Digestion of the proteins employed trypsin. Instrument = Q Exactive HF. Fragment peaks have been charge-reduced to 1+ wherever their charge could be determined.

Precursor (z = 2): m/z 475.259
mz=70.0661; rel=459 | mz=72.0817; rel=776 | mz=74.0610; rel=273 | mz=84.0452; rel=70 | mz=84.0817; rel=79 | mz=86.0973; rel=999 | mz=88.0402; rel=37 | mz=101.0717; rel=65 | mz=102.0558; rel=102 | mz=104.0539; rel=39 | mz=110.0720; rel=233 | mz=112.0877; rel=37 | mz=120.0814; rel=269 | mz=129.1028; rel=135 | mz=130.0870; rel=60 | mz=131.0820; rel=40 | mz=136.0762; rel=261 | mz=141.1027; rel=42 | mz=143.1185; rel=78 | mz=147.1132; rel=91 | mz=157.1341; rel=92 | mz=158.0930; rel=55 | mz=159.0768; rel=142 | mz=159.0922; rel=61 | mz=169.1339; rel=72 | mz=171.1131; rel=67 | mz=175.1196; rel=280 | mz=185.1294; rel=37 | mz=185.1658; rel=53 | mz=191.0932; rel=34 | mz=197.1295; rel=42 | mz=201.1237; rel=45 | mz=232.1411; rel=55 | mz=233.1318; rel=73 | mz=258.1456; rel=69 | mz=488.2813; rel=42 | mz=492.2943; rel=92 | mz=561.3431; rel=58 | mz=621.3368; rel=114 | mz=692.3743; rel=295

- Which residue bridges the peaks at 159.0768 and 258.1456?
  Between the peaks lies a gap of 99.0688, matching valine (V), for which the residue mass is 99.0684.

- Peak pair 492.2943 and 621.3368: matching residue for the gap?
  The residue mass of glutamate (E) is 129.0426, which matches the gap of 129.0425.

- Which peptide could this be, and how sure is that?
  1) TGVAEFLGR (confidence 0.99)

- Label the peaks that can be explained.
  y1 (175.1196), y2 (232.1411), y4 (492.2943), y5 (621.3368), y6 (692.3743), b2 (159.0768), b3 (258.1456), y1-NH3 (158.0930), a1 (74.0610), a2 (131.0820), internal VA-CO (143.1185), internal VA (171.1131), V immonium (72.0817), E-H2O immonium (84.0452), L/I immonium (86.0973), E immonium (102.0558), R-NH3 immonium (112.0877), F immonium (120.0814)

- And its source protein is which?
  ATP-grasp domain-containing protein (SRIMR7_39975, A0ABY3ZES8), residues 139 to 147.

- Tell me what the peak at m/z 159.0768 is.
  You are looking at b2 at m/z 159.0768, which corresponds to the first 2 residues (TG), charge 1+.

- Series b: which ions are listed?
  b2 and b3.